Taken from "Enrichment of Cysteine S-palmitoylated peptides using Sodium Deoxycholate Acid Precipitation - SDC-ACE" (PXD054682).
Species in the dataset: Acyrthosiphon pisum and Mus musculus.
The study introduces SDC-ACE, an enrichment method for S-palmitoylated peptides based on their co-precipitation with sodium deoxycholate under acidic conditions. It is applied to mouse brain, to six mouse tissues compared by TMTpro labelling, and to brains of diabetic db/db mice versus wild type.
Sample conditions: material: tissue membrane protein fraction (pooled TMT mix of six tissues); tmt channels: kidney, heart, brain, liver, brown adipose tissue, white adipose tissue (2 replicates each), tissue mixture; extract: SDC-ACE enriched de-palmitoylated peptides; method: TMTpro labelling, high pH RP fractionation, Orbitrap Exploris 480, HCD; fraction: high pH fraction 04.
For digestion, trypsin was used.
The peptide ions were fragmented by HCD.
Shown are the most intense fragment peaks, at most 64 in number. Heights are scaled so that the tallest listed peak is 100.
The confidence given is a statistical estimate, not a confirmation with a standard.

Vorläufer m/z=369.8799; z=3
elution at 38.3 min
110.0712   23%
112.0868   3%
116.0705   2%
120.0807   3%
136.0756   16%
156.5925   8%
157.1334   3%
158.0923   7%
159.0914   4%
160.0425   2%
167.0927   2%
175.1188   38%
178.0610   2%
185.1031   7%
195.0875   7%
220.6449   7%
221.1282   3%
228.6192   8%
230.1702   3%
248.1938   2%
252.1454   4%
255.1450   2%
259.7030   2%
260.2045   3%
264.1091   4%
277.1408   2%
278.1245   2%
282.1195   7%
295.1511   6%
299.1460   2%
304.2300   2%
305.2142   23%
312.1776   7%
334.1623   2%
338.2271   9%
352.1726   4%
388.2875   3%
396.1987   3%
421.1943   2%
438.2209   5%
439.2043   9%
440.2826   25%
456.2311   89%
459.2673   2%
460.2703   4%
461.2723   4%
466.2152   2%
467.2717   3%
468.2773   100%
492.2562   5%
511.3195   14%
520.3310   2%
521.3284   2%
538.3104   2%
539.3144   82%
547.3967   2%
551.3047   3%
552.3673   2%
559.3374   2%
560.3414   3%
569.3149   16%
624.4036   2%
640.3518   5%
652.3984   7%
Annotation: [(175.1188, "y_1 +R"), (312.1776, "y_2 +H"), (156.5925, "y_2^2"), (185.1031, "y_3^2 +G"), (456.2311, "y_4 +S"), (228.6192, "y_4^2"), (569.3149, "y_5 +L"), (640.3518, "y_6 +A"), (468.2773, "b_1 +[+304.2071]-Y"), (539.3144, "b_2 +A"), (652.3984, "b_3 +L"), (158.0923, "y_1-NH3"), (295.1511, "y_2-NH3"), (352.1726, "y_3-NH3"), (438.2209, "y_4-H2O"), (439.2043, "y_4-NH3"), (551.3047, "y_5-H2O"), (440.2826, "a_1"), (511.3195, "a_2"), (624.4036, "a_3"), (167.0927, "int(GH-CO)"), (195.0875, "int(GH)"), (264.1091, "int(SGH-H2O)"), (282.1195, "int(SGH)"), (110.0712, "immonium H"), (112.0868, "immonium R-NH3"), (136.0756, "immonium Y"), (305.2142, "whole tag")]
Candidates:
1. [+304.2071]-YALSGHR [high]
Molecular formula: C43[13C]7H79N13[15N]2O13
Calculated monoisotopic mass: 1106.6157 Da
Backbone bonds with an ion: 6 of 6
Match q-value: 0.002
Protein match: Platelet-activating factor acetylhydrolase IB subunit beta (Pafah1b1, P63005)
Location: 102-108
Protein's organism: Mus musculus
Neutral mass: 1106.618 Da
Residues the ladder does not order: none